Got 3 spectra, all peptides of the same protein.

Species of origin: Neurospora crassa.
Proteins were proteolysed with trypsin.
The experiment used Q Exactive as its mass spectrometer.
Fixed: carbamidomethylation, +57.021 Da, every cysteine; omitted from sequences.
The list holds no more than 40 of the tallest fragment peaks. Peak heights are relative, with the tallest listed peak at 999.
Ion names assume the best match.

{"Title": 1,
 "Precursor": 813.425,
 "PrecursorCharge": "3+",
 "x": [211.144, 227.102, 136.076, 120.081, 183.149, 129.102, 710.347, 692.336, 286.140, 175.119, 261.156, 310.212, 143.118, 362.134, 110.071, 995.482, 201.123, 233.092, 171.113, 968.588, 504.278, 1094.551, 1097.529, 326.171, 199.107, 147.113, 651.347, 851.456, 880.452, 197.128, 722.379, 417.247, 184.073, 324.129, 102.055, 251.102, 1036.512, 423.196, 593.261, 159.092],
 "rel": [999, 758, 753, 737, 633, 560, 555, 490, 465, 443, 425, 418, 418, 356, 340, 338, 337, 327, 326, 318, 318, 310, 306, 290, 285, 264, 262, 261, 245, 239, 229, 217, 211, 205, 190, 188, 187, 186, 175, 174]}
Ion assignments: y1 +K (147.113), y2 +N (261.156), y4 +GV (417.247), y5 +S (504.278), y6 +F (651.347), y7 +A (722.379), y9 +SA (880.452), y10 +D (995.482), y11 +V (1094.551), b3 +GHQ(deam) (324.129), b4 +V (423.196), b7 +STV (710.347), y1-H2O (129.102), b6-H2O (593.261), b7-H2O (692.336), VPL internal (310.212), VPE internal (326.171), immonium E (102.055), immonium H (110.071), immonium F (120.081)
Interpretation: GHQ(deam)VSTVPEVPLVVDSAAFSGVNK
Estimated confidence: 95%

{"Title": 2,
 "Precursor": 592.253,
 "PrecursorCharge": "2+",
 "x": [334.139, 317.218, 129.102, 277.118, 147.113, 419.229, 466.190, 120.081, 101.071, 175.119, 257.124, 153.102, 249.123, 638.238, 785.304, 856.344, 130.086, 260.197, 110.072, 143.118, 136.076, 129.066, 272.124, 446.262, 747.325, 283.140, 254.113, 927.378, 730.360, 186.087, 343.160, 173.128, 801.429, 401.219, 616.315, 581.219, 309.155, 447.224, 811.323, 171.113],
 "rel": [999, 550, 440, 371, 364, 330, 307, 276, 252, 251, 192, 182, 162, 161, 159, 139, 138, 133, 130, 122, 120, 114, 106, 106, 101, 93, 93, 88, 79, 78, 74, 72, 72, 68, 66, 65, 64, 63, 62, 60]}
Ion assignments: y1 +R (175.119), y3 +MC (466.190), y4 +N(deam) (581.219), y5 +G (638.238), y6 +F (785.304), y7 +A (856.344), y8 +A (927.378), b2 +AG (129.066), b3 +Q (257.124), a2 (101.071), immonium F (120.081)
Interpretation: AGQAAFGN(deam)MCR
Estimated confidence: 99%

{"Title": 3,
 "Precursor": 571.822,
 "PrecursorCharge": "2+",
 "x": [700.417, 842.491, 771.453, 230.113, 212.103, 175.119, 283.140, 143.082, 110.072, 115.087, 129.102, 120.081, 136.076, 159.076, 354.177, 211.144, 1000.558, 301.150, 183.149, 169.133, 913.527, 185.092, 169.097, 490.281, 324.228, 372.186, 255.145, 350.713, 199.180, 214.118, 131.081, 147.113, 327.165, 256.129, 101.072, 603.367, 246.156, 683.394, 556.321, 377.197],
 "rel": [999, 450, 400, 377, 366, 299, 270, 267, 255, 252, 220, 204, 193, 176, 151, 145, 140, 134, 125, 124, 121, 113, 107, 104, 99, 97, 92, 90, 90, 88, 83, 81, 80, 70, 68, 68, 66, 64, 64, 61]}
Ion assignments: y1 +R (175.119), y2 +A (246.156), y3 +M (377.197), y4 +L (490.281), y5 +L (603.367), y6 +P (700.417), y6++ (350.713), y7 +A (771.453), y8 +A (842.491), y9 +A (913.527), y10 +S (1000.558), b2 +AA (143.082), b3 +S (230.113), b4 +A (301.150), b5 +A (372.186), y6-NH3 (683.394), b3-H2O (212.103), b4-H2O (283.140), b5-H2O (354.177), a2 (115.087), AS-CO internal (131.081), AS internal (159.076), AP internal (169.097), PL-CO internal (183.149), PL internal (211.144), AAA internal (214.118), PLL internal (324.228)
Interpretation: AASAAAPLLMAR
Estimated confidence: 99%

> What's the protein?
60S ribosomal protein L4-A (NCU03757, Q1K7B7).

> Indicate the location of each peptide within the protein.
AGQAAFGNMCR (86-96), AASAAAPLLMAR (128-139), GHQVSTVPEVPLVVDSAAFSGVNK (140-163).

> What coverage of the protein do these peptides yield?
In residues: 47 of 361, or 13%.